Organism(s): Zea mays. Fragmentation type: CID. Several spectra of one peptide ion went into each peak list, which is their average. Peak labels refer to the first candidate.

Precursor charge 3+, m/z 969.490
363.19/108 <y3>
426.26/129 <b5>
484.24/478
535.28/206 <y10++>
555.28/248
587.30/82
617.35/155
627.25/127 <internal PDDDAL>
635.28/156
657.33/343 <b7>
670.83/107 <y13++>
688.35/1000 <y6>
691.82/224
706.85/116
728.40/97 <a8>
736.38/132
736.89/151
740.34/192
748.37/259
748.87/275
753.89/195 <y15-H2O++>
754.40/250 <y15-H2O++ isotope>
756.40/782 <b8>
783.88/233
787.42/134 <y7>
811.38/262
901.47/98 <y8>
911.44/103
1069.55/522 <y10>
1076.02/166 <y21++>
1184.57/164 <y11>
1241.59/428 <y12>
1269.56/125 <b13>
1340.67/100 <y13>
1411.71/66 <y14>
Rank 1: AVAALC[+57.0215]AVPDDDALLAVGDPANVPLDTSR - very likely
Modified residues: carbamidomethylation on C6
Calculated mass: 2905.4491 Da
Intensity explained: 63%
Cleavages seen: 13 of 28